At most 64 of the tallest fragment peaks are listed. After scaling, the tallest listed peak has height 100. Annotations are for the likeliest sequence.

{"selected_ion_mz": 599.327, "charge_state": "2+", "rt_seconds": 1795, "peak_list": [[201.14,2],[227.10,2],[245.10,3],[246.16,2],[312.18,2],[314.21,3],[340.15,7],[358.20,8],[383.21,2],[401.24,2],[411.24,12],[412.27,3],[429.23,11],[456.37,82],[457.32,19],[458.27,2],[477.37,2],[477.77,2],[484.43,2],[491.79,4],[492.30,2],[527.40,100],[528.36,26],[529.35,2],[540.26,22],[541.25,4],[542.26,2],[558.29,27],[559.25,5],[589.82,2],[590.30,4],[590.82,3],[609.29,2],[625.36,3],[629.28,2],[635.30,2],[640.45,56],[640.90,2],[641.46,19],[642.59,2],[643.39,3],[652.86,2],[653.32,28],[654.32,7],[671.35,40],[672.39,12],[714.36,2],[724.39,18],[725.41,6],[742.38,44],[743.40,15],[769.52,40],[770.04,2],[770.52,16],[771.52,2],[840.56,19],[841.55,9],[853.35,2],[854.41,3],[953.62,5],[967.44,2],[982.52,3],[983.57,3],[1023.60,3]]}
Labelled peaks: y4 (456.37), y5 +A (527.40), y6 +I (640.45), y7 +E (769.52), y8 +A (840.56), y9 +L (953.62), y9 2+ (477.37), b2 +ED (245.10), b3 +L (358.20), b4 +A (429.23), b5 +E (558.29), b6 +I (671.35), b7 +A (742.38), b10 +PLA (1023.60), b2-H2O (227.10), b3-H2O (340.15), b4-H2O (411.24), b5-H2O (540.26), b6-H2O (653.32), b7-H2O (724.39), a4 (401.24), a6 (643.39), a7 (714.36), b4-H2O 13C (412.27), y4 13C (457.32), y5 13C (528.36), b5-H2O 13C (541.25), b5 13C (559.25), b6-H2O 13C (654.32), b6 13C (672.39), b7-H2O 13C (725.41), b7 13C (743.40), y8 13C (841.55)
Potential peptides:
#1 EDLAEIAPLAR | 99%
Modifications: none | Backbone bonds with an ion: 7 of 10 | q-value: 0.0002 | Protein: Phosphoribosylaminoimidazole-succinocarboxamide synthase (purC, B7GU64) | Protein positions: 146-156 | Precursor neutral mass: 1196.639 Da | Residues whose order the peaks leave open: E1-D2, P8-A10

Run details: The study's record names Bifidobacterium longum subsp. infantis and Bifidobacterium longum subsp. infantis ATCC 15697 = JCM 1222 = DSM 20088. Mid-exponential cell pellets, PBS-washed, lysed in SDS and sonicated; S-Trap reduction, alkylation and trypsin digestion; ZipTip C18 cleanup; Easy-nLC 1000 nanoLC on Orbitrap Fusion, label-free, PEAKS search with 15N as a variable modification. Experimental condition: strain: ATCC 15697 (UMA 272); material: cells; medium: modified MRS with L-cysteine 0.03% only; time: mid-exponential phase. Proteolysis was carried out with trypsin. These spectra were measured on Orbitrap Fusion. Fragment tolerance: 0.5 m/z.